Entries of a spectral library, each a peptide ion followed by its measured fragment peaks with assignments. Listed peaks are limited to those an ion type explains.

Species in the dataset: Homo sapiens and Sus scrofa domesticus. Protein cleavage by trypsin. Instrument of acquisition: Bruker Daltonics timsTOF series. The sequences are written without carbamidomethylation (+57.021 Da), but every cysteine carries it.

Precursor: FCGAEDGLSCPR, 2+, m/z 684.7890
272.18 32 y2
308.10 11 b2
432.20 31 y3
436.16 22 b4
519.23 53 y4
565.20 12 b5
611.25 61 y11^2
632.32 14 y5
662.23 11 b6-18
676.27 21 parent-17^2
689.34 88 y6
719.25 16 b7-18
804.37 62 y7
850.34 11 b8
933.41 93 y8
1004.45 50 y9
1043.46 12 y10-18
1061.46 100 y10
Probability correct: 99%